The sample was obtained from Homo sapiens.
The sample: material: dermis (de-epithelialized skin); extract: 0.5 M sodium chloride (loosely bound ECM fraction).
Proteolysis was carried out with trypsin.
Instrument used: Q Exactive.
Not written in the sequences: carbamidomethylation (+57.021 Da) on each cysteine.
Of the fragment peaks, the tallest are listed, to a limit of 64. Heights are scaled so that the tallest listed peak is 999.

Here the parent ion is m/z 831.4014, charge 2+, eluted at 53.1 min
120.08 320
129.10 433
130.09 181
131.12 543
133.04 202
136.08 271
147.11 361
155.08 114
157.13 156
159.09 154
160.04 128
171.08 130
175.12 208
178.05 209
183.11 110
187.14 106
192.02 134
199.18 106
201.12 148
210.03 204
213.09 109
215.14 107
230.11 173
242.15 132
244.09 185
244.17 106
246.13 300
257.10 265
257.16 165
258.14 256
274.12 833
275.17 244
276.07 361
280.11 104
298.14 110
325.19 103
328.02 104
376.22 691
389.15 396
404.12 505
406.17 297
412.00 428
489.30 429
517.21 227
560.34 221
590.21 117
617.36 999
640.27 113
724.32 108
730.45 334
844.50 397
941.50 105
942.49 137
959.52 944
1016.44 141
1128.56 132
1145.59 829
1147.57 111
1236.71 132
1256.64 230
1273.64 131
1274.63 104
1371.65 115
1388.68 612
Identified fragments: 129.10 is y1-H2O+; 130.09 is y1-NH3+; 133.04 is imm C(cam); 147.11 is y1+; 159.09 is imm W; 187.14 is internal-LT-CO; 215.14 is internal-LT; 230.11 is internal-TQ; 242.15 is internal-LGA; 244.09 is internal-DQ; 246.13 is a2+; 257.16 is y2-H2O+; 258.14 is y2-NH3+; 274.12 is b2+; 275.17 is y2+; 276.07 is internal-CD; 376.22 is y3+; 389.15 is b3+; 404.12 is internal-CDQ; 489.30 is y4+; 517.21 is b4+; 560.34 is y5+; 590.21 is internal-CDQW; 617.36 is y6+; 730.45 is y7+; 844.50 is y8+; 941.50 is y9-H2O+; 942.49 is y9-NH3+; 959.52 is y9+; 1128.56 is y10-NH3+; 1145.59 is y10+; 1256.64 is y11-NH3+; 1273.64 is y11+; 1371.65 is y12-NH3+; 1388.68 is y12+
Plausible peptides:
#1 ICDQWDNLGALTQK [99%]
PTMs: only the fixed ones | Molecular formula: C71H112N20O24S | Theoretical neutral mass: 1660.7879 Da | Precursor mass error: +0.2 ppm | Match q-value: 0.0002 | Protein's organism: Homo sapiens